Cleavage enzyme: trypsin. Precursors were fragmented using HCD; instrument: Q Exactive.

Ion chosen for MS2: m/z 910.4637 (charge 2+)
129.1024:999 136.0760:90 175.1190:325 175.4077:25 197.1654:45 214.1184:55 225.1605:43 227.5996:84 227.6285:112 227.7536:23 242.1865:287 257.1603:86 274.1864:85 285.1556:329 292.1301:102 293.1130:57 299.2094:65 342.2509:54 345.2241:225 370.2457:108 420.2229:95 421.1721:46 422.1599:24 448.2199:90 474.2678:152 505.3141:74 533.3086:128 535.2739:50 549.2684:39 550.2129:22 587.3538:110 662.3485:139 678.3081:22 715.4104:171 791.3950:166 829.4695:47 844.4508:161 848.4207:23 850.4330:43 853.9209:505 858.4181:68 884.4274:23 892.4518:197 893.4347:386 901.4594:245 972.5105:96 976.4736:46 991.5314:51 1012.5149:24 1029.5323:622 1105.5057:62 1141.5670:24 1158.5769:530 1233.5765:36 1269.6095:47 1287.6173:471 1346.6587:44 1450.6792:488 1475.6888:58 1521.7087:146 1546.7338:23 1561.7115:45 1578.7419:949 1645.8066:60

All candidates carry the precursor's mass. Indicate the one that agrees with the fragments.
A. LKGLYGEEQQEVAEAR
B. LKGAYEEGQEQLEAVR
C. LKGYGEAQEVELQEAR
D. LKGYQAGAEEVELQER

B, sequence LKGAYEEGQEQLEAVR. Per candidate, the matched b and y ions number 7 for A, 29 for B, 9 for C and 7 for D.

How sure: 0.99
Identified fragments: 175.1190 y1, 274.1864 y2, 345.2241 y3, 474.2678 y4, 587.3538 y5, 715.4104 y6, 844.4508 y7, 972.5105 y8, 1029.5323 y9, 1158.5769 y10, 1287.6173 y11, 1450.6792 y12, 1521.7087 y13, 1578.7419 y14, 853.9209 y15++, 242.1865 b2, 299.2094 b3, 370.2457 b4, 533.3086 b5, 662.3485 b6, 791.3950 b7, 848.4207 b8, 976.4736 b9, 1105.5057 b10, 1233.5765 b11, 1346.6587 b12, 1475.6888 b13, 1546.7338 b14, 1645.8066 b15, 257.1603 y2-NH3, 1012.5149 y9-NH3, 1269.6095 y11-H2O, 1561.7115 y14-NH3, 225.1605 b2-NH3, 342.2509 a4, 505.3141 a5, 901.4594 precursor-H2O++, 292.1301 internal-GAY, 293.1130 internal-YE, 420.2229 internal-KGAY, 421.1721 internal-GAYE, 136.0760 Imm-Y